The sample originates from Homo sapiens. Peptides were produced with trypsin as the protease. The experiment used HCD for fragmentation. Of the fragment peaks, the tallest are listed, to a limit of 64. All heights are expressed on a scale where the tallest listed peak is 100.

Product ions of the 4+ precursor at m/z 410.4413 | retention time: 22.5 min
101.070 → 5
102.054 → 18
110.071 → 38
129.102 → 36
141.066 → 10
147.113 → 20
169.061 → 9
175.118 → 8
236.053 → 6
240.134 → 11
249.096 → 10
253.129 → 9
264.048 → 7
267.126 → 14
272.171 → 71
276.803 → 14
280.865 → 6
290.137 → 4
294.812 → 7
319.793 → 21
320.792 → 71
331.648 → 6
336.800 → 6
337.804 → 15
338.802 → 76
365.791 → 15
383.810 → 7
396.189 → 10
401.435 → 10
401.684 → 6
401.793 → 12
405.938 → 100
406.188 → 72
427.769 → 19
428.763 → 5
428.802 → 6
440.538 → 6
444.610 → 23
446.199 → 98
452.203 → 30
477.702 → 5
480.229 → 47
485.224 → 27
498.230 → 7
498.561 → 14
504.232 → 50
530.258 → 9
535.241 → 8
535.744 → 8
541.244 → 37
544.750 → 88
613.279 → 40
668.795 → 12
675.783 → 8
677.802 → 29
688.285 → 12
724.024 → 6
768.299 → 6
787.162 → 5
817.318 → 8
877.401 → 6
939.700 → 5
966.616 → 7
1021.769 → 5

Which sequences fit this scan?
QGVEHEASRDEEPR - almost certain, 99%

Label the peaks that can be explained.
ion	m/z
y1+	175.118
y2+	272.171
y4+	530.258
y8++	480.229
y9++	544.750
y10++	613.279
y11++	677.802
y11+++	452.203
y12+++	485.224
y13+++	504.232
y9-H2O++	535.744
y11-H2O++	668.795
b2-NH3+	169.061
b4-H2O+	396.189
b5-H2O++	267.126
b6-H2O++	331.648
b12-NH3++	675.783
a1+	101.070
prec-H2O++++	405.938
prec-NH3++++	406.188
imm E	102.054
imm H	110.071

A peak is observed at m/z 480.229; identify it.
mz=480.229; ion=y8++; description=the last 8 residues (ASRDEEPR), charge 2+

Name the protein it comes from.
Ly6/PLAUR domain-containing protein 3 (LYPD3, O95274), residues 282 to 295.

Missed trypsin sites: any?
missed=1; after R9.

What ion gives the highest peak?
The m/z 405.938 peak is prec-H2O++++, meaning the whole peptide after loss of water.